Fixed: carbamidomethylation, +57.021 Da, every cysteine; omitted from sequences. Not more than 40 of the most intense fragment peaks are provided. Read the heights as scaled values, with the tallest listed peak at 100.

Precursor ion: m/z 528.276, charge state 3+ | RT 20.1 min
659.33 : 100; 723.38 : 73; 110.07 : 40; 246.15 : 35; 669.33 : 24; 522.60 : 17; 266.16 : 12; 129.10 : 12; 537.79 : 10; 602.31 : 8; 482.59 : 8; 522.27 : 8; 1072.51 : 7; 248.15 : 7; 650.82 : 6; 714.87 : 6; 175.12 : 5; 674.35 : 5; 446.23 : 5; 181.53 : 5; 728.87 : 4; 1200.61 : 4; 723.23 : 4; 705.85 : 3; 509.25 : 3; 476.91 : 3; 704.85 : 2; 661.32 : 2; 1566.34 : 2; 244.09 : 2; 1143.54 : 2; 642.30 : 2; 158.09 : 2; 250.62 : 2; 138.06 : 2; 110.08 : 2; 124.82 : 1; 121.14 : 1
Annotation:
- immonium H, 110.07
- y1-NH3, 158.09
- y1, 175.12
- internal NE, 244.09
- y2, 246.15
- b2-H2O, 248.15
- b2, 266.16
- y4, 446.23
- y12³⁺, 482.59
- b4, 509.25
- precursor-H2O³⁺, 522.27
- precursor-NH3³⁺, 522.60
- y9²⁺, 537.79
- y10²⁺, 602.31
- y11-NH3²⁺, 650.82
- y11²⁺, 659.33
- b11²⁺, 669.33
- y6, 674.35
- b12²⁺, 704.85
- y12-NH3²⁺, 714.87
- y12²⁺, 723.38
Suggested sequence: HKNEMLRVEAEAR
Confidence: very strong, 99%
Mods: none
Matched intensity: 87%
Protein: ATPase family AAA domain-containing protein 3A (ATAD3A, Q9NVI7)
Position in protein: 182-194
Species: Homo sapiens
Neutral mass: 1581.806 Da

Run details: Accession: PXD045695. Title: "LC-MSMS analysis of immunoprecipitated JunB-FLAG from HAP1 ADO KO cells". The origin of the sample is Homo sapiens. The study asks whether N-terminal cysteine proteins are acetylated by NatA or oxidised by the oxygen-sensing enzyme ADO. Here, FLAG-tagged JunB was immunoprecipitated from ADO knockout HAP1 cells treated with control siRNA or siRNA against NAA10 or NAA20, with two biological replicates each. The JunB N-terminal acetylation status was then determined by LC-MS/MS. Flag-Trap immunoprecipitation of JUNB-FLAG, on-bead reduction (DTT), alkylation (chloroacetamide), overnight Arg-C digestion, C18 desalting; nanoLC (Ultimate 3000, EASY-spray) coupled to Orbitrap Eclipse, label-free DDA. Experimental condition: strain: HAP1; material: cells; genotype: ADO knockout, transfected with JUNB-FLAG plasmid; health: chronic myelogenous leukemia derived cell line; treatment: non-targeting control siRNA; dose: 25 nM siRNA; medium: IMDM; extract: JUNB-FLAG immunoprecipitation (Flag-Trap), Arg-C digest. Instrument used: Orbitrap Eclipse. Fragmentation used: HCD.